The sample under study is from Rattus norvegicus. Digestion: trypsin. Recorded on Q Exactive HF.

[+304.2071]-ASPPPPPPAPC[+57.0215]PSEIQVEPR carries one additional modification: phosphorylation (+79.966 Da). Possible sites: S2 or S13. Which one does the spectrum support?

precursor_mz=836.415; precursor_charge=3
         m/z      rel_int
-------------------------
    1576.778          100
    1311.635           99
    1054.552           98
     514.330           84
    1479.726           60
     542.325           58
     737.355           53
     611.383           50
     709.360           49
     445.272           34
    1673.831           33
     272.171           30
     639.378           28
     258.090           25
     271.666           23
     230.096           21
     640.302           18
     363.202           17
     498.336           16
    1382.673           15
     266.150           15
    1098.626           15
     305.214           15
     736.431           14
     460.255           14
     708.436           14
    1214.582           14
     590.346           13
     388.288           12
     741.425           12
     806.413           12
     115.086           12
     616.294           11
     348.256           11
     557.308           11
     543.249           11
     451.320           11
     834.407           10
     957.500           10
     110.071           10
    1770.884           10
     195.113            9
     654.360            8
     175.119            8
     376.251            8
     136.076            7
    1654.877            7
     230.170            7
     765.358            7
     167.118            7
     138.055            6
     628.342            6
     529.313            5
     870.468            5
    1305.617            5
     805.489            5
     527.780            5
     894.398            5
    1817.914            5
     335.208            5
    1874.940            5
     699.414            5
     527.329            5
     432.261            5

y9 at 1054.552, y11 at 1311.635 and y14 at 1576.778: consistent with S2, not with S13. S2 carries the modification: [+304.2071]-AS[+79.9663]PPPPPPAPC[+57.0215]PSEIQVEPR.

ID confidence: 0.99
Peak annotations:
y14: 1576.778
y11: 1311.635
y9: 1054.552
y13: 1479.726
b3-H3PO4: 542.325
b4: 737.355
a4: 709.360
b2-H3PO4: 445.272
y15: 1673.831
y2: 272.171
b4-H3PO4: 639.378
int. PC[+57.0215]: 258.090
int. PC[+57.0215]-CO: 230.096
b3: 640.302
int. PPPA: 363.202
y12: 1382.673
int. PPA: 266.150
b9-H3PO4: 1098.626
intact tag: 305.214
b5-H3PO4: 736.431
int. PPPPA: 460.255
y10: 1214.582
y6: 741.425
a5: 806.413
a1: 348.256
int. PPPPPA: 557.308
b2: 543.249
b5: 834.407
y8: 957.500
y16: 1770.884
int. PP: 195.113
y1: 175.119
b1: 376.251
int. PP-CO: 167.118
y5: 628.342
y7: 870.468
y9²⁺: 527.780